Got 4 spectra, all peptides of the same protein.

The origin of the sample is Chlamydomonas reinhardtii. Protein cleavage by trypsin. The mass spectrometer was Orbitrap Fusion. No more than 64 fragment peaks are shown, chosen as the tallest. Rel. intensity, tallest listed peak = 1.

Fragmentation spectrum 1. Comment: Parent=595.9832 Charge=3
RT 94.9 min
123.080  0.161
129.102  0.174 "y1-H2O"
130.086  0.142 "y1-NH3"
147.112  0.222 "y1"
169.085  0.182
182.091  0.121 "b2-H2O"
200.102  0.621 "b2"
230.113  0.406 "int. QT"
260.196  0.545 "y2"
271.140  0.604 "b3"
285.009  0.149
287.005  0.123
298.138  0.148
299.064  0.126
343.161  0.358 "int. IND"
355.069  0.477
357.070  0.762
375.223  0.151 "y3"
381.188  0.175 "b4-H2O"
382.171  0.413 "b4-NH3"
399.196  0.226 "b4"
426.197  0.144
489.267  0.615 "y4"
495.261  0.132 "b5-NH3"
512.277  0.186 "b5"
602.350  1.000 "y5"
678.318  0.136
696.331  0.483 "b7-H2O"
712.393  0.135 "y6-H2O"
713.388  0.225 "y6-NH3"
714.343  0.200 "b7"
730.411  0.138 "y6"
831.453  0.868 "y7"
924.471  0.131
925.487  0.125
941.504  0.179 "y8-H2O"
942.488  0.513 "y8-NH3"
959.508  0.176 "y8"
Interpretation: QAAQIDSLQTQINDLK
Chance of being right: 99%

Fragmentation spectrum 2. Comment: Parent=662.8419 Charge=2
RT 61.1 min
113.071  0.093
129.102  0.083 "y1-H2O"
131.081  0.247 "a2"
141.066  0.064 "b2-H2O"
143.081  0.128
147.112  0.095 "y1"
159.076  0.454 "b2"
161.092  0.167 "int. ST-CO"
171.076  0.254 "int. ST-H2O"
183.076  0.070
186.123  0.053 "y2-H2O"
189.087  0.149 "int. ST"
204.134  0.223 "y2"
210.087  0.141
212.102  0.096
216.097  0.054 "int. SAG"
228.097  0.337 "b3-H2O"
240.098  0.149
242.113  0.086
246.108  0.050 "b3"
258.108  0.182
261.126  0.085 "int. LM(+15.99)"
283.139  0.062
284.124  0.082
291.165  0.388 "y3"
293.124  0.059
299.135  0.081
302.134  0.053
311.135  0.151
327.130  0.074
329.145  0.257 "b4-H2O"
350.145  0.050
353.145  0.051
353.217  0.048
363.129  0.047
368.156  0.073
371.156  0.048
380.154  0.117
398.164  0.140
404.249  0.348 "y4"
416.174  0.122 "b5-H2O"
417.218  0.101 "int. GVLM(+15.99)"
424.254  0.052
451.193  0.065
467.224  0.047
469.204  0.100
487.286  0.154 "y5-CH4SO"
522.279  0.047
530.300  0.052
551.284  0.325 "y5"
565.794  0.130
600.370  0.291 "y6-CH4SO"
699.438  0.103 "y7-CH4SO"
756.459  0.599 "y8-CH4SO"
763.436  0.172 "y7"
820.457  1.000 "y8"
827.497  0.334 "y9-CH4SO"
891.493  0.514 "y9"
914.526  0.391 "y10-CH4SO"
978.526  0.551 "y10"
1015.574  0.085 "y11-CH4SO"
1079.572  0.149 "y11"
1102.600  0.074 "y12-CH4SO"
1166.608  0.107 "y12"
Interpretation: ASSTSAGVLM(+15.99)ISGK
Chance of being right: 99%

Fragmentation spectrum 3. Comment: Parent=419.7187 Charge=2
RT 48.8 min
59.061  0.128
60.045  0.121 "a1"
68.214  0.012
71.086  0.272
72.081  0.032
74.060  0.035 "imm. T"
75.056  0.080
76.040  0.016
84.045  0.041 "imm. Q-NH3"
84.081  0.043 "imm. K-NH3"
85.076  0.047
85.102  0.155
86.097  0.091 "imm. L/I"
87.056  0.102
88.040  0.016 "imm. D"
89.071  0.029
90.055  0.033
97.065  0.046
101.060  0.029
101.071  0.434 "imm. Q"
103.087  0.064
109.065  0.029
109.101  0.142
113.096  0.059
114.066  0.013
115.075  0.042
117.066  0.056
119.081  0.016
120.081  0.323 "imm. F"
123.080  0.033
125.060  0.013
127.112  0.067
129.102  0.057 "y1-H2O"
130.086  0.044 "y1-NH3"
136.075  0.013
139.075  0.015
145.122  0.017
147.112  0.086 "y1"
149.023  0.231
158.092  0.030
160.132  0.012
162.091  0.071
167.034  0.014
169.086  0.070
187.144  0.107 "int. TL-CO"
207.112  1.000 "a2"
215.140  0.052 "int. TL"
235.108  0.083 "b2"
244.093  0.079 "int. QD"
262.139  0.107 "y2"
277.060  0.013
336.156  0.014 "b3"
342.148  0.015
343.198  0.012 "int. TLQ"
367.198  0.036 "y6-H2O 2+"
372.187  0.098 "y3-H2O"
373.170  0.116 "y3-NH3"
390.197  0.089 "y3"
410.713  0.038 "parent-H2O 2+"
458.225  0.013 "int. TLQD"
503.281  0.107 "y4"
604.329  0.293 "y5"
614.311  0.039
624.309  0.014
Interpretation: SFTLQDK
Chance of being right: 99%

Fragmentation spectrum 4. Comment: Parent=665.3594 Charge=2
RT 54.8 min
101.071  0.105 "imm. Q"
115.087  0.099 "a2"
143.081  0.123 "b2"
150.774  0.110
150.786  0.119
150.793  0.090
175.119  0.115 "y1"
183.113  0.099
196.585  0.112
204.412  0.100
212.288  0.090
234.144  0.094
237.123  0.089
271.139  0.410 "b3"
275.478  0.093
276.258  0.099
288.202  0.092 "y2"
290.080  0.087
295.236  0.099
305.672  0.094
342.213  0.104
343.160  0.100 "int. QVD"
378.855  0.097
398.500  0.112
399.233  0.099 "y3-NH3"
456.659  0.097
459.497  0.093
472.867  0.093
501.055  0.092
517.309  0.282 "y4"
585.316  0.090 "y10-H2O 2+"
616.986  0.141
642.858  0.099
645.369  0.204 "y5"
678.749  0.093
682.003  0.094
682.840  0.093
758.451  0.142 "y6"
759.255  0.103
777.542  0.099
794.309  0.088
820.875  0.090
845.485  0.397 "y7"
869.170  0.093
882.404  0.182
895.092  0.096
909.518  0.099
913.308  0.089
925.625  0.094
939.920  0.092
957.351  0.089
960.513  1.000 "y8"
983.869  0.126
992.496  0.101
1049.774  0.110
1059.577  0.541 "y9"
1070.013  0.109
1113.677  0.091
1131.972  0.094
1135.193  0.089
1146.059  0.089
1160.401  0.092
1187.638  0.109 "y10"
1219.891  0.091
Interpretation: AAQVDSLQTQIR
Chance of being right: 99%

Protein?
Pherophorin domain-containing protein (CHLRE_10g452250v5, A8I011).

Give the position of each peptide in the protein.
SFTLQDK (260-266), QAAQIDSLQTQINDLK (406-421), AAQVDSLQTQIR (441-452), ASSTSAGVLMISGK (573-586).

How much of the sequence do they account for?
8% of the sequence (49 out of 639 residues).